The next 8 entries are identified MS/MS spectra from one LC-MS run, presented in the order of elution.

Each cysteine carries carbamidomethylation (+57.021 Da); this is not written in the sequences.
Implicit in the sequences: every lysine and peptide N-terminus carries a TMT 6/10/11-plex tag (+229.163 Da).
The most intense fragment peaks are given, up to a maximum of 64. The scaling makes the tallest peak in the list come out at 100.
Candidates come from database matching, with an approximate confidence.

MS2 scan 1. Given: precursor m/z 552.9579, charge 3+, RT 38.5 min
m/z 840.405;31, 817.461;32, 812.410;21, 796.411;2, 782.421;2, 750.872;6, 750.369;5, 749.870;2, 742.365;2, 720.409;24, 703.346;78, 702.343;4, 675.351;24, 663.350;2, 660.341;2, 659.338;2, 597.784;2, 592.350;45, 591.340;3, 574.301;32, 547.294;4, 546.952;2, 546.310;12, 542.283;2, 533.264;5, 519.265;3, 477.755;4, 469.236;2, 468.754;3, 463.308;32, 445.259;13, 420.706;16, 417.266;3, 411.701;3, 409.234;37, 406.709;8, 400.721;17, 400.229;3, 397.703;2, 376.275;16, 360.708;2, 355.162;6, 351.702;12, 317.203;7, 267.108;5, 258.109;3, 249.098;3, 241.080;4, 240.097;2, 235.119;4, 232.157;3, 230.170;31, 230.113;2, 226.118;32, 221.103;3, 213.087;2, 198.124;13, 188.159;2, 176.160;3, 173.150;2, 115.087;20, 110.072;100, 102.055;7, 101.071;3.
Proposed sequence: SQEEHPQESK (confident, 99%)
Calculated mass: 1655.8521 Da
Peak identities: 376.275 is y1; 463.308 is y2; 232.157 is y2(2+); 592.350 is y3; 720.409 is y4; 360.708 is y4(2+); 817.461 is y5; 409.234 is y5(2+); 542.283 is y7(2+); 317.203 is b1; 445.259 is b2; 574.301 is b3; 703.346 is b4; 840.405 is b5; 420.706 is b5(2+); 469.236 is b6(2+); 533.264 is b7(2+); 597.784 is b8(2+); 351.702 is y4-18(2+); 400.229 is y5-18(2+); 400.721 is y5-17(2+); 468.754 is y6-18(2+); 411.701 is b5-18(2+); 417.266 is a2; 546.310 is a3; 675.351 is a4; 812.410 is a5; 546.952 is prec-18(3+); 198.124 is int PQ-28; 226.118 is int PQ; 230.113 is int QE-28; 235.119 is int HP; 240.097 is int QE-18; 249.098 is int EH-18; 258.109 is int QE; 267.108 is int EH; 355.162 is int PQE; 101.071 is imm Q; 102.055 is imm E; 110.072 is imm H; 230.170 is intact tag

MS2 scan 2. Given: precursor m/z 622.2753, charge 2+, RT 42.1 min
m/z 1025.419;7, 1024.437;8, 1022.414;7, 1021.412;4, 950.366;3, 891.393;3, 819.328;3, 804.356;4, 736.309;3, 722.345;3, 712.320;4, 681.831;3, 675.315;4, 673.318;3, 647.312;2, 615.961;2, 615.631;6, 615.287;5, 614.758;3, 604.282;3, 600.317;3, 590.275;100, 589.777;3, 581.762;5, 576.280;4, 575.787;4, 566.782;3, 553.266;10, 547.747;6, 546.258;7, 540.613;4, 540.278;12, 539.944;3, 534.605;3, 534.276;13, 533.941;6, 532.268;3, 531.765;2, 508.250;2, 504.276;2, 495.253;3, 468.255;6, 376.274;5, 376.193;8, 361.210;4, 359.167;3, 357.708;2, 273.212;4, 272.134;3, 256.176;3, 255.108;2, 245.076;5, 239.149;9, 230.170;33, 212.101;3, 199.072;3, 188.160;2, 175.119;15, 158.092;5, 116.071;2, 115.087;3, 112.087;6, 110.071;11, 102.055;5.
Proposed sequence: MM[Oxidation]CAESNR (fairly confident, 85%)
Calculated mass: 1242.5358 Da
Peak identities: 175.119 is y1; 376.193 is y3; 576.280 is y5; 736.309 is y6; 361.210 is b1; 508.250 is b2; 158.092 is y1-17; 272.134 is y2-17; 359.167 is y3-17; 604.282 is b3-64; 675.315 is b4-64; 804.356 is b5-64; 891.393 is b6-64; 590.275 is prec-64(2+); 102.055 is imm E; 112.087 is imm R-17; 230.170 is intact tag

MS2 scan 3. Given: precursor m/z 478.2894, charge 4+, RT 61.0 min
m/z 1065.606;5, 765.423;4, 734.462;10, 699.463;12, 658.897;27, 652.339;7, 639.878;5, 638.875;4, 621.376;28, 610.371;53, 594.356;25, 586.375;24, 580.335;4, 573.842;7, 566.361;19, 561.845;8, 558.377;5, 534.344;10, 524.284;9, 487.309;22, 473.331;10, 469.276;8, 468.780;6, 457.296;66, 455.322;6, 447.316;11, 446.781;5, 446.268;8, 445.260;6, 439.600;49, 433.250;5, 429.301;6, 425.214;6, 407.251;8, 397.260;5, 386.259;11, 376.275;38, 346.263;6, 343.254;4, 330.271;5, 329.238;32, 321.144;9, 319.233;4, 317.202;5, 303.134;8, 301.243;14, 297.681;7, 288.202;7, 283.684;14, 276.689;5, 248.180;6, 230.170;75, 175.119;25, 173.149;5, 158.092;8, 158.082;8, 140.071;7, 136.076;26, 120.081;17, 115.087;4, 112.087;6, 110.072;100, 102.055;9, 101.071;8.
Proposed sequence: VQHPPKIQVYSR (confident, 99%)
Calculated mass: 1909.1303 Da
Peak identities: 175.119 is y1; 425.214 is y3; 524.284 is y4; 652.339 is y5; 765.423 is y6; 561.845 is y7(2+); 610.371 is y8(2+); 407.251 is y8(3+); 658.897 is y9(2+); 439.600 is y9(3+); 329.238 is b1; 457.296 is b2; 594.356 is b3; 297.681 is b3(2+); 158.092 is y1-17; 734.462 is b9-18(2+); 301.243 is a1; 429.301 is a2; 566.361 is a3; 101.071 is imm Q; 110.072 is imm H; 112.087 is imm R-17; 136.076 is imm Y; 230.170 is intact tag

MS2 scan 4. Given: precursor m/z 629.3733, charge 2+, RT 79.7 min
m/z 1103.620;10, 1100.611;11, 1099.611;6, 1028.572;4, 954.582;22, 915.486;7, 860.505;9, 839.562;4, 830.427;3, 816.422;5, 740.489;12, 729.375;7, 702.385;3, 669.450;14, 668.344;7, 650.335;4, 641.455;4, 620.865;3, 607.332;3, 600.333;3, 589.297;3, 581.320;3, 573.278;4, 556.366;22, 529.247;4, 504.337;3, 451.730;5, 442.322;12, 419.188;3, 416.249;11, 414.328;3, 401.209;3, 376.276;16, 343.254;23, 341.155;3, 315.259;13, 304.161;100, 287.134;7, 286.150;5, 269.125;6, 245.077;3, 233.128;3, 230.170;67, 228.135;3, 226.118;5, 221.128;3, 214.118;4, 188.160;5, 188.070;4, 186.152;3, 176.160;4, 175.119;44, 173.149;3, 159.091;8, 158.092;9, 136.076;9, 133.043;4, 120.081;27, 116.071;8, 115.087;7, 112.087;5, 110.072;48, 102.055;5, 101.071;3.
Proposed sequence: LVNIAVDER (confident, 99%)
Calculated mass: 1256.7291 Da
Peak identities: 175.119 is y1; 304.161 is y2; 419.188 is y3; 589.297 is y5; 702.385 is y6; 816.422 is y7; 915.486 is y8; 343.254 is b1; 442.322 is b2; 556.366 is b3; 669.450 is b4; 740.489 is b5; 839.562 is b6; 954.582 is b7; 158.092 is y1-17; 286.150 is y2-18; 287.134 is y2-17; 315.259 is a1; 414.328 is a2; 641.455 is a4; 620.865 is prec-17(2+); 214.118 is int VN; 228.135 is int NI; 245.077 is int DE; 102.055 is imm E; 112.087 is imm R-17; 230.170 is intact tag

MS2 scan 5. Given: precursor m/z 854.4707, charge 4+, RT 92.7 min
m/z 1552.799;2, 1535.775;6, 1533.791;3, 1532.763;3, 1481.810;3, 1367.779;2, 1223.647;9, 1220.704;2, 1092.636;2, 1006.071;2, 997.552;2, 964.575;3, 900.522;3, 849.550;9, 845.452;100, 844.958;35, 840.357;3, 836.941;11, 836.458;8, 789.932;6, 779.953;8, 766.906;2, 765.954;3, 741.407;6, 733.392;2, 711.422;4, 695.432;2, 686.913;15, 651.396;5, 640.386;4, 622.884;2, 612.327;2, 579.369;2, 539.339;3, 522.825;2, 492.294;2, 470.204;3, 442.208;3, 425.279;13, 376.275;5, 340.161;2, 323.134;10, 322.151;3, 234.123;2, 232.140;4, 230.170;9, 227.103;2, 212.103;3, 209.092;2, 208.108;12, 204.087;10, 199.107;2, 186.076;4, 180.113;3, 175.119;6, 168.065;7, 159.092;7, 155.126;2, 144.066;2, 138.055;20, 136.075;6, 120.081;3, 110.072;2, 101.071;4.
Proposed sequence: KETQVLSGAWLQQTYPEGTQATYK (confident, 99%)
Calculated mass: 3413.8440 Da
Peak identities: 376.275 is y1; 539.339 is y2; 640.386 is y3; 711.422 is y4; 997.552 is y7; 1223.647 is y9; 612.327 is y9(2+); 522.825 is b5(2+); 579.369 is b6(2+); 622.884 is b7(2+); 651.396 is b8(2+); 686.913 is b9(2+); 779.953 is b10(2+); 900.522 is b12(2+); 1006.071 is b14-18(2+); 101.071 is imm Q; 136.075 is imm Y; 159.092 is imm W; 230.170 is intact tag

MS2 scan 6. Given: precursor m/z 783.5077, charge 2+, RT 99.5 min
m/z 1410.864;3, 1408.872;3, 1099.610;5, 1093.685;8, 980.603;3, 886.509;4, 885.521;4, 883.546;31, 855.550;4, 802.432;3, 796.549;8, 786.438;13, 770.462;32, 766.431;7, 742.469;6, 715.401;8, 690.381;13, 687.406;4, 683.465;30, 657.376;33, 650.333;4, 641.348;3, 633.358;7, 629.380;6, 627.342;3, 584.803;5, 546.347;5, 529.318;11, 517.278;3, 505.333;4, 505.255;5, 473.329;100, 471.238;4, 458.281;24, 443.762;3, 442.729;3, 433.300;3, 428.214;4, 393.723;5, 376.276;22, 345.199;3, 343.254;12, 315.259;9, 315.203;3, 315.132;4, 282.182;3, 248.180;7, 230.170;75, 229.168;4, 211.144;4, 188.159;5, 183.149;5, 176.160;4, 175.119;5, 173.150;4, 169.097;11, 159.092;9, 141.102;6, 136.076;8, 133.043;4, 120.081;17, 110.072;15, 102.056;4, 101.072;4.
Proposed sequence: IDAQLLPIPK (confident, 99%)
Calculated mass: 1564.9958 Da
Peak identities: 376.276 is y1; 473.329 is y2; 683.465 is y4; 796.549 is y5; 343.254 is b1; 458.281 is b2; 529.318 is b3; 657.376 is b4; 770.462 is b5; 883.546 is b6; 980.603 is b7; 1093.685 is b8; 315.259 is a1; 629.380 is a4; 742.469 is a5; 855.550 is a6; 183.149 is int LP-28; 211.144 is int LP; 315.132 is int DAQ; 428.214 is int DAQL; 101.072 is imm Q; 230.170 is intact tag

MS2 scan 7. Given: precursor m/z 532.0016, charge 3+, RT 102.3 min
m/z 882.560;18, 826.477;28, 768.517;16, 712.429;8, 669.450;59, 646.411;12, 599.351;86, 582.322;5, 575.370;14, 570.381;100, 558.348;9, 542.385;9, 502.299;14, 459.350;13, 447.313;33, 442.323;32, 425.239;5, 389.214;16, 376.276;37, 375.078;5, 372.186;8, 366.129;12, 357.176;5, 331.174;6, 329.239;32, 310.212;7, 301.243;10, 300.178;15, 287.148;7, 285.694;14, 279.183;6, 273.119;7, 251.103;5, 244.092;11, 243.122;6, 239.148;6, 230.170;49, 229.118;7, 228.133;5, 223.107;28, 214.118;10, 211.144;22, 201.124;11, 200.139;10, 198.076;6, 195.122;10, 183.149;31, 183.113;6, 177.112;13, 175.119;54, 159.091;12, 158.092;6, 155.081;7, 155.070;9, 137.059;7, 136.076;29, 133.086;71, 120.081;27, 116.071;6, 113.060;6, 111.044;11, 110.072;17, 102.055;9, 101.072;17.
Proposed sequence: VLQVVNLPIVDR (confident, 99%)
Calculated mass: 1592.9817 Da
Peak identities: 175.119 is y1; 389.214 is y3; 502.299 is y4; 599.351 is y5; 300.178 is y5(2+); 712.429 is y6; 826.477 is y7; 329.239 is b1; 442.323 is b2; 570.381 is b3; 669.450 is b4; 768.517 is b5; 882.560 is b6; 158.092 is y1-17; 273.119 is y2-17; 372.186 is y3-17; 582.322 is y5-17; 301.243 is a1; 542.385 is a3; 183.149 is int LP-28; 200.139 is int QV-28; 211.144 is int LP; 214.118 is int VN; 228.133 is int QV; 310.212 is int PIV; 425.239 is int PIVD; 101.072 is imm Q; 230.170 is intact tag

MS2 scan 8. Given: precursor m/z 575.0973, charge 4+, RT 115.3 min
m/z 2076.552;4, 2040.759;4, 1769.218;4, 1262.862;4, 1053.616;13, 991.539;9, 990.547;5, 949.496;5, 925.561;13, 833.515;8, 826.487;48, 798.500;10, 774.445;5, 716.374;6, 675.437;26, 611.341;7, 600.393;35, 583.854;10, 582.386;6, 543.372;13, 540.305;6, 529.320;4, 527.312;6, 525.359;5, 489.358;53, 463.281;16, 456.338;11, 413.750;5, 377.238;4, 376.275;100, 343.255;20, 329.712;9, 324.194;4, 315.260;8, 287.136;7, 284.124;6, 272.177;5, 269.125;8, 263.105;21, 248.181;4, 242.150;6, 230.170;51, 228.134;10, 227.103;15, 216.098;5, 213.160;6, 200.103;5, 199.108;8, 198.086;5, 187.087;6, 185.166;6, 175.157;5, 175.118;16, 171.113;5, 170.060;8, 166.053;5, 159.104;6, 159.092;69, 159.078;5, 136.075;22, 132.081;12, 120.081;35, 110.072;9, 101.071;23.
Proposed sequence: LLSGPEVQLVAQSAWLK (confident, 99%)
Calculated mass: 2296.3560 Da
Peak identities: 376.275 is y1; 489.358 is y2; 675.437 is y3; 833.515 is y5; 343.255 is b1; 456.338 is b2; 543.372 is b3; 600.393 is b4; 826.487 is b6; 925.561 is b7; 1053.616 is b8; 329.712 is y3-17(2+); 525.359 is b3-18; 582.386 is b4-18; 315.260 is a1; 159.078 is int SA; 171.113 is int VA; 185.166 is int LV-28; 198.086 is int QS-18; 199.108 is int PE-28; 200.103 is int AQ; 213.160 is int LV; 216.098 is int QS; 227.103 is int PE; 228.134 is int VQ; 242.150 is int QL; 269.125 is int AQS-18; 284.124 is int GPE; 287.136 is int AQS; 101.071 is imm Q; 159.092 is imm W; 230.170 is intact tag

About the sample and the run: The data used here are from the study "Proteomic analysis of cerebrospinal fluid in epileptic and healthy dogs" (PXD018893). Biological source: Canis lupus familiaris. Recorded for this sample: material: cerebrospinal fluid. Peptides were produced with trypsin as the protease. Instrument: Q Exactive Plus.